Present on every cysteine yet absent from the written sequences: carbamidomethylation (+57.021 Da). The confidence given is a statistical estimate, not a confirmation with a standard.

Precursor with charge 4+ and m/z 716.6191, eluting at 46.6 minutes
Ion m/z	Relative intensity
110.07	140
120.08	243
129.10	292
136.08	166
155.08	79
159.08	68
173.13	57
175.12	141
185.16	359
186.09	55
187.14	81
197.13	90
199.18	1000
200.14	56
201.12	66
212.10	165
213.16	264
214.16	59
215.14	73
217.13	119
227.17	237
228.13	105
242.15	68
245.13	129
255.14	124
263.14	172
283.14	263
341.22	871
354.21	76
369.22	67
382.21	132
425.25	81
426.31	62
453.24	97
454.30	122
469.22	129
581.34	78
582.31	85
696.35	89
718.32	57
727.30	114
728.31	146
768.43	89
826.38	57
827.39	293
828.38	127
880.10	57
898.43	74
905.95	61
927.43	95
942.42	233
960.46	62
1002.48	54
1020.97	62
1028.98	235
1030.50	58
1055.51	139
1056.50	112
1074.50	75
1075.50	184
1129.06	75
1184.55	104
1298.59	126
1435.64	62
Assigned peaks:
  175.12 y1 +R
  469.22 y3 +YM
  582.31 y4 +L
  696.35 y5 +N
  827.39 y6 +M
  942.42 y7 +D
  1055.51 y8 +L
  1184.55 y9 +E
  1298.59 y10 +N
  1435.64 y11 +H
  718.32 y11^2
  1028.98 y16^2
  227.17 b2 +II
  283.14 y4-NH3^2
  199.18 a2
  155.08 internal-PG
  186.09 internal-GGA
  187.14 internal-IT-CO
  197.13 internal-IT-H2O
  200.14 internal-AK
  212.10 internal-PGG
  215.14 internal-IT
  217.13 internal-PF-CO
  228.13 internal-NL
  242.15 internal-AVA
  245.13 internal-PF
  382.21 internal-PGGAV
  453.24 internal-PGGAVA
  110.07 imm H
  120.08 imm F
  136.08 imm Y
Suggested sequence: IIPGGAVAKPFITYHNELDMNLYMR
Est. probability: 0.99
Formula: C131H203N33O35S2
Calculated mass: 2862.4561 Da
Precursor mass error: -3.1 ppm
Matched intensity: 54%
Protein's organism: Homo sapiens
Measured neutral mass: 2862.447 Da

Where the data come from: Biological source: Homo sapiens. Peptide fragmentation: HCD.